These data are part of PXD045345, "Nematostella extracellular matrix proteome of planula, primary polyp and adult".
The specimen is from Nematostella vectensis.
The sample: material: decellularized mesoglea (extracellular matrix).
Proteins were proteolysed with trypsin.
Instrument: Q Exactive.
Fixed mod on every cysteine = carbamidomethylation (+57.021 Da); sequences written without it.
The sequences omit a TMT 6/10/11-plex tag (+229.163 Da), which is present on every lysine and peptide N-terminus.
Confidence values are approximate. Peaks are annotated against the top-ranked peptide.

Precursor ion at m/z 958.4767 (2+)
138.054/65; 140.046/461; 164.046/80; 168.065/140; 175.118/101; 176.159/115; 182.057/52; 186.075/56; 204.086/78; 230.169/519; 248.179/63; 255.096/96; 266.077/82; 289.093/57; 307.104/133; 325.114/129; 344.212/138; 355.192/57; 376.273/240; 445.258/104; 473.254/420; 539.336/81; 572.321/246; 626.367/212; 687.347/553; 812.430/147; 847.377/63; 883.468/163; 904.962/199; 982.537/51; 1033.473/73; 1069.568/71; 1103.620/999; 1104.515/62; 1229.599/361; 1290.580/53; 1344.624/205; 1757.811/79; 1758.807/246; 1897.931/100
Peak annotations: 376.27 = y1 +K, 539.34 = y2 +Y, 626.37 = y3 +S, 812.43 = y5 +GE, 883.47 = y6 +A, 982.54 = y7 +V, 1069.57 = y8 +S, 1229.60 = y9 +C, 1344.62 = y10 +D, 344.21 = b1 +N, 473.25 = b2 +E, 572.32 = b3 +V, 687.35 = b4 +D, 847.38 = b5 +C, 1033.47 = b7 +SV, 1104.52 = b8 +A, 1290.58 = b10 +GE, 445.26 = a2, 230.17 = cleaved tag
Best candidate: NEVDCSVAGESYK
How sure: 0.99
Alternatives: -
Molecular formula: C75[13C]8H132N18[15N]2O29S; Monoisotopic mass: 1914.9399 Da; Backbone bonds with an ion: 11 of 12; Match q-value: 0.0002; Neutral mass: 1914.939 Da; Order taken from the database: G9-E10